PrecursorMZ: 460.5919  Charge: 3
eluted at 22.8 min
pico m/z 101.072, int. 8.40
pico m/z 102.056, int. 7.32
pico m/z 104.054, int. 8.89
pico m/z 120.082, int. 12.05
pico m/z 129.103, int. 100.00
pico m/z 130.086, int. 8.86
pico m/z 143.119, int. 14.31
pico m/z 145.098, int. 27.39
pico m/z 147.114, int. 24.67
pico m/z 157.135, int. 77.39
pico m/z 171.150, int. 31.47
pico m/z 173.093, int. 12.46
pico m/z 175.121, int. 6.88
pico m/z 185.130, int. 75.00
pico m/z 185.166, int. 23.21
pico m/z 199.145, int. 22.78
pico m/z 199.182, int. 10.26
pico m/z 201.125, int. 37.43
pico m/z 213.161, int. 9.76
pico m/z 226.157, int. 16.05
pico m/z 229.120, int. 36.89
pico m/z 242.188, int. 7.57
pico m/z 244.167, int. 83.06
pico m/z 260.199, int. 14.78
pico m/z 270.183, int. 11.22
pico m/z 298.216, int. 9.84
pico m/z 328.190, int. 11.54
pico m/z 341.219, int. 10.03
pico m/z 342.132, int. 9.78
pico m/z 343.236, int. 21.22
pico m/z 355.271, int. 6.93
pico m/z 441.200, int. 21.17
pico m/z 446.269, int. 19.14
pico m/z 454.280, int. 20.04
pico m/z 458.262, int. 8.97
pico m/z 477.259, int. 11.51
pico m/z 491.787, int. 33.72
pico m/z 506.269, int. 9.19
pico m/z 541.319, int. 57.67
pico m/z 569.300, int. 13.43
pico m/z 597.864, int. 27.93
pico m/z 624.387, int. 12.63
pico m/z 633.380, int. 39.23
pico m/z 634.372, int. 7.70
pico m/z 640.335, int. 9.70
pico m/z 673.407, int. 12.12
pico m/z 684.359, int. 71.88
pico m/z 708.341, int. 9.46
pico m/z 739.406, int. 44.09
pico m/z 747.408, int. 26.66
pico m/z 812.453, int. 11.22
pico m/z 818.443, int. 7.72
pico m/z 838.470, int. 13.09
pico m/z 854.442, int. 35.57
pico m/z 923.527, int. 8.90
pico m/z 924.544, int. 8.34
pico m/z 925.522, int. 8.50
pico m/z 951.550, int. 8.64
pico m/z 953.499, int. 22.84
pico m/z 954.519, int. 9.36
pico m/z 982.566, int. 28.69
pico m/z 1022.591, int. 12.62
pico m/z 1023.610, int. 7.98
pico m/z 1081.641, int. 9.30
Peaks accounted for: 147.11: y1 | 454.28: y4 | 624.39: y6 | 854.44: y8 | 477.26: y9 2+ | 229.12: b2 | 328.19: b3 | 129.10: y1-H2O | 130.09: y1-NH3 | 201.13: a2 | 102.06: E immonium
ID: VEVVVDDGIAHVK
Match probability: 0.99
Modifications: none; Calculated mass: 1378.7456 Da; Share of listed intensity explained: 22%; Cleavages seen: 7 of 12; From protein: Polyamine aminopropyltransferase (speE, A0A8S0W6K7); Protein positions: 132-144; Neutral mass: 1378.754 Da
Probably mixed in: IAIVGLKPEDVPK, charge 3, m/z 460.28; its peaks: 185.13: b2 | 244.17: y2 | 298.22: b3 | 343.24: y3 | 458.26: y4 | 684.36: y6 | 812.45: y7 | 982.57: y9

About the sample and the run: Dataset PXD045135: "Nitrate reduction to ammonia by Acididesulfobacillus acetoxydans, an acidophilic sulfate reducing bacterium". This sample is of Acididesulfobacillus acetoxydans origin. The sample: strain: DSM 29876; material: cells; medium: anoxic basal medium with glycerol and yeast extract; time: mid-exponential phase; treatment: sulfate as electron acceptor (20 mM sulfate). Proteins were cut into peptides with trypsin. Spectra were acquired by HCD fragmentation; the instrument was Orbitrap Exploris 480.